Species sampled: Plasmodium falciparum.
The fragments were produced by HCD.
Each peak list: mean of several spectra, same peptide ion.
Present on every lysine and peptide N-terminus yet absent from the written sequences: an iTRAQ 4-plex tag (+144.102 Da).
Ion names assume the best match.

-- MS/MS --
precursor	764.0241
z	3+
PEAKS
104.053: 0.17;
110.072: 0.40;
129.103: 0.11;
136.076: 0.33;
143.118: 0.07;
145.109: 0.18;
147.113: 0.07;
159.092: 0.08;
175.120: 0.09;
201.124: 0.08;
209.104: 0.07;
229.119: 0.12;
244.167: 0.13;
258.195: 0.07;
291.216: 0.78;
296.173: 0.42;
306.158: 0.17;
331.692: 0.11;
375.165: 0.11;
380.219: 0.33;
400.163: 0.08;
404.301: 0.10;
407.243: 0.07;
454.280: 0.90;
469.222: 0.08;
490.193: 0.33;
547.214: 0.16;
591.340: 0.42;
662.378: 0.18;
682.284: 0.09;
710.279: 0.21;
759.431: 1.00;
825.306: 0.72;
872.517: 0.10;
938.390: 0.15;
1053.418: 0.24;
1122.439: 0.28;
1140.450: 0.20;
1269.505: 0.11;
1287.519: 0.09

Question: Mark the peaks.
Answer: {"759.431": "y5", "454.280": "y2", "291.216": "y1", "825.306": "b6", "296.173": "y3²⁺", "591.340": "y3", "110.072": "immonium H", "380.219": "y5²⁺", "136.076": "immonium Y", "490.193": "b3", "1122.439": "b9-H2O", "1053.418": "b8", "710.279": "b5", "1140.450": "b9", "145.109": "cleaved tag", "662.378": "y4", "104.053": "immonium M", "306.158": "internal PAH", "547.214": "b4", "938.390": "b7", "229.119": "internal DL", "375.165": "b2", "1269.505": "b10-H2O", "331.692": "y4²⁺", "872.517": "y6", "682.284": "a5", "1287.519": "b10", "201.124": "internal DL-CO", "469.222": "internal PAHY", "209.104": "internal AH"}

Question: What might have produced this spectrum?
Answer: DDDGYDLDSFMIPAHYK
Estimated confidence: 99%

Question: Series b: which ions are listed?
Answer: b2, b3, b4, b5, b6, b7, b8, b9 and b10.

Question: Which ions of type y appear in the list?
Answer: y1, y2, y3, y4, y5 and y6.

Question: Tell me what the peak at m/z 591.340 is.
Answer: m/z 591.340, ion y3, the last 3 residues (HYK), charge 1+.